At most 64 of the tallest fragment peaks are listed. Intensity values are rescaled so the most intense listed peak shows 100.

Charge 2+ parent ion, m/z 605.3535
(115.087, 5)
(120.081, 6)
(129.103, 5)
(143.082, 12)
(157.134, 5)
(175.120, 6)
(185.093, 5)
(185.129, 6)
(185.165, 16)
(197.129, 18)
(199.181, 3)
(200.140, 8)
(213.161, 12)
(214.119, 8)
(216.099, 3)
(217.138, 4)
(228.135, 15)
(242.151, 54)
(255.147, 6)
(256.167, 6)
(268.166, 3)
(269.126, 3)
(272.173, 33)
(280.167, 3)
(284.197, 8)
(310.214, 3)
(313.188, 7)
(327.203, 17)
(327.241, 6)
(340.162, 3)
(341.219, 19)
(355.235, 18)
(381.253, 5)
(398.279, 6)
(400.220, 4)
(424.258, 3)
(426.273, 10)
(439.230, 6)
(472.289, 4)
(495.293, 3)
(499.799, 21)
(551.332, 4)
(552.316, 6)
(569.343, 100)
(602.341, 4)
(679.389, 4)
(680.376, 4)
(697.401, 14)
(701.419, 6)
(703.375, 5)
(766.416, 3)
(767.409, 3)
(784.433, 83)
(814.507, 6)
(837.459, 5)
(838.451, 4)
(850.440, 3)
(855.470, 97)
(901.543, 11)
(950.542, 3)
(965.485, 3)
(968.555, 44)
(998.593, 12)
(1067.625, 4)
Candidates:
- AAVLASQPSIPR: firm
Elemental formula: C53H92N16O16
Explained intensity: 73%
From protein: RalBP1-associated Eps domain-containing protein 1 (REPS1, Q96D71)
Protein's organism: Homo sapiens
Observed mass: 1208.692 Da
Order not fixed by the main ion series: S9-I10
What each peak is:
* 115.087 = a2+
* 143.082 = b2+
* 157.134 = LA-CO internal
* 175.120 = y1+
* 185.093 = PS internal
* 185.129 = LA internal
* 185.165 = VL-CO internal
* 213.161 = VL internal
* 216.099 = SQ internal
* 242.151 = b3+
* 255.147 = y2-NH3+
* 272.173 = y2+
* 284.197 = AVL internal
* 327.241 = a4+
* 355.235 = b4+
* 398.279 = a5+
* 400.220 = LASQ internal
* 426.273 = b5+
* 472.289 = y4+
* 495.293 = b6-H2O+
* 551.332 = y5-H2O+
* 552.316 = y5-NH3+
* 569.343 = y5+
* 679.389 = y6-H2O+
* 680.376 = y6-NH3+
* 697.401 = y6+
* 766.416 = y7-H2O+
* 767.409 = y7-NH3+
* 784.433 = y7+
* 837.459 = y8-H2O+
* 838.451 = y8-NH3+
* 855.470 = y8+
* 950.542 = y9-H2O+
* 968.555 = y9+
* 1067.625 = y10+

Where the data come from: Source organism: Homo sapiens. The fragmentation method was HCD.